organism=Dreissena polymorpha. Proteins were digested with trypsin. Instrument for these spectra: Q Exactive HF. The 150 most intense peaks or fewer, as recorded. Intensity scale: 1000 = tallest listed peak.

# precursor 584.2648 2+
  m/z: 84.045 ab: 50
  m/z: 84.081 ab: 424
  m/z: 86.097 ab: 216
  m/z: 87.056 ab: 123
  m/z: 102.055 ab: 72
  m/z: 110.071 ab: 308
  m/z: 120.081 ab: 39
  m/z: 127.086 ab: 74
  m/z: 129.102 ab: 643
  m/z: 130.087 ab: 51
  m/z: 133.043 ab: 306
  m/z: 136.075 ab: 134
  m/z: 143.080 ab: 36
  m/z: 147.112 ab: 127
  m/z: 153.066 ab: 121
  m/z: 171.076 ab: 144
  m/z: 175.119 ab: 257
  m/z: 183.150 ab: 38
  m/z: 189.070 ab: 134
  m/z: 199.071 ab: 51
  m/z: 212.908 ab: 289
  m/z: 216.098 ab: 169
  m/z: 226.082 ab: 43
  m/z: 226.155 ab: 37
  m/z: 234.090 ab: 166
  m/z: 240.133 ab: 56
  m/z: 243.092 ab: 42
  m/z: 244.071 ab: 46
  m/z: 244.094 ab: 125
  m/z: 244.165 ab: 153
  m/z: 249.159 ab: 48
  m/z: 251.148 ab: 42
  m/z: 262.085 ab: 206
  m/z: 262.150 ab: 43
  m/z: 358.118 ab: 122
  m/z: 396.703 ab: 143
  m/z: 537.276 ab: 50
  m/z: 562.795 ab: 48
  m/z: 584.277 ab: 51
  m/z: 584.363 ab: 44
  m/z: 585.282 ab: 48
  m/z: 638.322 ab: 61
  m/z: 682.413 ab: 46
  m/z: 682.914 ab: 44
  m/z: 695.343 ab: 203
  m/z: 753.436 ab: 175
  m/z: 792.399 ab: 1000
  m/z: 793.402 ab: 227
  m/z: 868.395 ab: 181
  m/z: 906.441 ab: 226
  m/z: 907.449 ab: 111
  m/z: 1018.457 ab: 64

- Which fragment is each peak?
  immonium Q-NH3 at 84.045, immonium N at 87.056, immonium F at 120.081, a1 at 133.043, y1 at 175.119, internal TN at 216.098, a2 at 234.090, b2-H2O at 244.071, b2 at 262.085, y2 at 262.150, b3-H2O at 358.118, y7++ at 396.703, y4 at 537.276, y5 at 638.322, y6 at 695.343, y7 at 792.399, y7 iso1 at 793.402, y8 at 906.441, y8 iso1 at 907.449

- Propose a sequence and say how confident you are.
  * C(+57.02)TNPGTFQSR: confident